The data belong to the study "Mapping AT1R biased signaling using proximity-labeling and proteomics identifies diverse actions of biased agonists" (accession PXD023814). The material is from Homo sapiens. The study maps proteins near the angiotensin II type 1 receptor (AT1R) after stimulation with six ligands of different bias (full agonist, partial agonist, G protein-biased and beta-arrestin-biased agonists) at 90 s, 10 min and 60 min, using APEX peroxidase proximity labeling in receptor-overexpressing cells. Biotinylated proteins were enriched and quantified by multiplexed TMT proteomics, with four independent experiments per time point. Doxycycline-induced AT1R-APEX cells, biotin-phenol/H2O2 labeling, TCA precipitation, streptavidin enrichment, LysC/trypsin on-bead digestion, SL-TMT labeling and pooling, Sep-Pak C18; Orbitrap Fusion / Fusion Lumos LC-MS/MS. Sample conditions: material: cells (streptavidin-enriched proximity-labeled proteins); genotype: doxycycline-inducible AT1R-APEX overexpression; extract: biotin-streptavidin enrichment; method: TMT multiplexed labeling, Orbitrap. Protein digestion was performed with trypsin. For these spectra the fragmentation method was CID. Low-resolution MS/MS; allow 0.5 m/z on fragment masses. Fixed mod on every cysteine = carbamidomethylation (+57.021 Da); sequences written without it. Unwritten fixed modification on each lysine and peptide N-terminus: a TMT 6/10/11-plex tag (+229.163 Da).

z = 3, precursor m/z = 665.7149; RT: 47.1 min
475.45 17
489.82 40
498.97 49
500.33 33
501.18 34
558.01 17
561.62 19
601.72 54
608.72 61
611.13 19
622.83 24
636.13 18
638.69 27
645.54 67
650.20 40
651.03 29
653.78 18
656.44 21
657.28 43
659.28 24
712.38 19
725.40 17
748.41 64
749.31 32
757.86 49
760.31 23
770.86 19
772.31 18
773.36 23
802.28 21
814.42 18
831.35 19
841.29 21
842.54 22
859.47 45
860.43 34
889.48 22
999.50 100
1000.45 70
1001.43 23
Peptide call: TTVQLSHPAAMELVLR (prob. 90%)
PTMs: only the fixed ones
Formula: C85[13C]4H152N23[15N]O25S
Monoisotopic mass: 1994.1186 Da
Error: +2.2 ppm
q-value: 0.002
Species: Homo sapiens
Measured neutral mass: 1994.123 Da
Order not fixed by the main ion series: T1-Q4, P8-A9, M11-E12, L13-R16
Peak assignments:
y4 500.33
y6 +ME 760.31
y7 +A 831.35
y9 +PA 999.50
b4 659.28
b5 +L 772.31
b6 +S 859.47
b7++ +H 498.97
b12++ 748.41
y7-NH3 814.42
y9 M+1 1000.45